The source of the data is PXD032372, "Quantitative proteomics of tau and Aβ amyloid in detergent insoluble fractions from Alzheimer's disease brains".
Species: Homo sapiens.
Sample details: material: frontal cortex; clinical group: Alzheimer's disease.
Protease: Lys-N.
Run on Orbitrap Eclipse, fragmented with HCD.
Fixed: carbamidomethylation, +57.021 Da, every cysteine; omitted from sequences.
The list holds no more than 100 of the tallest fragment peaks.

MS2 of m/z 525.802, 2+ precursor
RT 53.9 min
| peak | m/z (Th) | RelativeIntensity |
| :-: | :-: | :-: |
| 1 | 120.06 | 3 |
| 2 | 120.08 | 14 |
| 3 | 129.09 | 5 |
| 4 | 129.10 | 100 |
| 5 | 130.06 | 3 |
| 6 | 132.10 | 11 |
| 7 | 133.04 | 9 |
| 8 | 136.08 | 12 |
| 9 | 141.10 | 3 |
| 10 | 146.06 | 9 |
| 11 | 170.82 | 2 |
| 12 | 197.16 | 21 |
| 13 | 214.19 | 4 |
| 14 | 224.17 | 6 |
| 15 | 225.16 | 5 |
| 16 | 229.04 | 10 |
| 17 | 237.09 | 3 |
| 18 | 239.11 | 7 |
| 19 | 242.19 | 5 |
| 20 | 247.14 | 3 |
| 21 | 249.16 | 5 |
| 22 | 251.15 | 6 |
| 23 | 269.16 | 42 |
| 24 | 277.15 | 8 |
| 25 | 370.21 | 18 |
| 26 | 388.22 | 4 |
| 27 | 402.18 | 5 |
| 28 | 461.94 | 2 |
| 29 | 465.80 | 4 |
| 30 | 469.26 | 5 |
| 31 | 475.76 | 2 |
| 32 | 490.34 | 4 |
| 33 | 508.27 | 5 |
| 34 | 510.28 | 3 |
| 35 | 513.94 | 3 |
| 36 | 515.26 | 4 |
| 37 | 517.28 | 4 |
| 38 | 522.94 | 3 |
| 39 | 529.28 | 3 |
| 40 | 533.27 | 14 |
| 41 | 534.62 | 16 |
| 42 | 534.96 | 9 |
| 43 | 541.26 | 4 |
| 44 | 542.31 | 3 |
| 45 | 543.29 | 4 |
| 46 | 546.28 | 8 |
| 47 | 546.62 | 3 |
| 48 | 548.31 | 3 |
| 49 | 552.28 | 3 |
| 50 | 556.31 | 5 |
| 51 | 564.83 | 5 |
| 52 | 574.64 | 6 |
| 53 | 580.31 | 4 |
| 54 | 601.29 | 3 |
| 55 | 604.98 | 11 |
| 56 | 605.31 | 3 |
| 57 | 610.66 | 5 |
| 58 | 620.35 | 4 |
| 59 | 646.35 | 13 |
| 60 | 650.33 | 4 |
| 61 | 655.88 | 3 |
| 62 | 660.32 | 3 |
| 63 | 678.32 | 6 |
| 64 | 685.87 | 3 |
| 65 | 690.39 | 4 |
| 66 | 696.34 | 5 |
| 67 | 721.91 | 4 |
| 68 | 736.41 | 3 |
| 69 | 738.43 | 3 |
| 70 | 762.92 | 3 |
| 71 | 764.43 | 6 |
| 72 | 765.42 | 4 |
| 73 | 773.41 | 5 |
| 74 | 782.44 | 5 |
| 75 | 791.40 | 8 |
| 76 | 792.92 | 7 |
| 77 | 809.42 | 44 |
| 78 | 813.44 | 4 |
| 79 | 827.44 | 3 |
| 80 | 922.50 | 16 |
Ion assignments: 132.10 (y1), 269.16 (y2), 370.21 (y3), 533.27 (y4), 646.35 (y5), 809.42 (y6), 922.50 (y7), 242.19 (b2), 782.44 (b6), 251.15 (y2-H2O), 515.26 (y4-H2O), 791.40 (y6-H2O), 224.17 (b2-H2O), 225.16 (b2-NH3), 388.22 (b3-NH3), 764.43 (b6-H2O), 765.42 (b6-NH3), 214.19 (a2), 517.28 (p-NH3 2+), 402.18 (int. YTH), 541.26 (int. YLYT), 136.08 (immonium Y)
Candidate peptides:
1) KIYLYTHL [high, 99%]
Modifications: none | Calculated mass: 1049.5910 Da | Explained intensity: 38% | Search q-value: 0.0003 | Protein: Uncharacterized protein KIAA0513 (KIAA0513, O60268) | Protein positions: 288-295 | Species: Homo sapiens | Observed mass: 1049.589 Da